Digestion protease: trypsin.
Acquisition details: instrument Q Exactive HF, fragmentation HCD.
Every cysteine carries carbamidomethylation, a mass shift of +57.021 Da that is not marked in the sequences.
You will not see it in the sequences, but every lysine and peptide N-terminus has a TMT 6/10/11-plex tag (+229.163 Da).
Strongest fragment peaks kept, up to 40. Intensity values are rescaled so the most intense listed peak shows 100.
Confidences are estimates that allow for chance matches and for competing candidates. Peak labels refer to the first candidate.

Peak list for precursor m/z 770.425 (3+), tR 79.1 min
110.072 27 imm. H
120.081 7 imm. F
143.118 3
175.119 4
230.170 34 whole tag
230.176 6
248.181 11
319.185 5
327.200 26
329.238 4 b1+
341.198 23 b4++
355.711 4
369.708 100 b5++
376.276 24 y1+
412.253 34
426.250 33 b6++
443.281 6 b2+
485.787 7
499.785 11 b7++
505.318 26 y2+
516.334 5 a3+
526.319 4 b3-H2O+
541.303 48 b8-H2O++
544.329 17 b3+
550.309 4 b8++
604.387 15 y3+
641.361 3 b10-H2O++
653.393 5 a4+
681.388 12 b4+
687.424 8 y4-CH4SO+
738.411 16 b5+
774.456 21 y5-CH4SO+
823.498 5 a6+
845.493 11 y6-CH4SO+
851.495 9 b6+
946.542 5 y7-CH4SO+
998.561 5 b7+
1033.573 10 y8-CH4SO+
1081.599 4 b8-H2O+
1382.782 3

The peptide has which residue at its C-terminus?
Lysine, K.

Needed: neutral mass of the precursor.
2308.253 Da, from (m/z − 1.00728) × 3.

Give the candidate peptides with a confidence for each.
VNTHGIFTISTASM(ox)VEK - 99%